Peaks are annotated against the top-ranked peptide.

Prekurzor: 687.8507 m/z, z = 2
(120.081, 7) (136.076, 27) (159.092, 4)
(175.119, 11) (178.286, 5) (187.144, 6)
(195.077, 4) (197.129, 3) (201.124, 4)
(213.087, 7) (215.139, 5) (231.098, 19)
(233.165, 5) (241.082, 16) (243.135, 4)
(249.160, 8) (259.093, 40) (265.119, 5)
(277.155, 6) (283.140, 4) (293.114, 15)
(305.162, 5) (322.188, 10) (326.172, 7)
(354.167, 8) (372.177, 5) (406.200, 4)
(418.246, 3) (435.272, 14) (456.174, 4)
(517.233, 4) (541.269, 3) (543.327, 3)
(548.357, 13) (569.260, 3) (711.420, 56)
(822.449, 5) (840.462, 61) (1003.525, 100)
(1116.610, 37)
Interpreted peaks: [(120.081, "imm F"), (136.076, "imm Y"), (175.119, "y1"), (215.139, "internal EI-CO"), (231.098, "a2"), (241.082, "b2-H2O"), (243.135, "internal EI"), (249.160, "internal IY-CO"), (259.093, "b2"), (265.119, "internal YE-CO"), (277.155, "internal IY"), (293.114, "internal YE"), (305.162, "y2-NH3"), (322.188, "y2"), (354.167, "b3-H2O"), (372.177, "b3"), (406.200, "internal EIY"), (418.246, "y3-NH3"), (435.272, "y3"), (456.174, "internal YEY"), (517.233, "b4-H2O"), (548.357, "y4"), (569.260, "internal IYEY"), (711.420, "y5"), (822.449, "y6-H2O"), (840.462, "y6"), (1003.525, "y7"), (1116.610, "y8")]
First choice: EEIYEYIIFR
Chance of being right: 99%
Modifications: none | Monoisotopic mass: 1373.6867 Da | Mass error: +0.1 ppm | Explained intensity: 90% | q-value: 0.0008 | Taxon: Mus musculus | Observed mass: 1373.687 Da

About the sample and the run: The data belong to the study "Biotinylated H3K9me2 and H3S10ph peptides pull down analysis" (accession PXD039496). Sample organism: Mus musculus. The sample: strain: EGFP-SSC cell line; material: spermatogonial stem cell lysate; time: 48 h differentiation co-culture; extract: biotin-streptavidin peptide pull-down, on-bead digest. The enzyme used for digestion was trypsin. The mass spectrometer was Orbitrap Fusion Lumos. Multiply charged fragments may be listed at their singly charged m/z, since the data were charge-deconvoluted.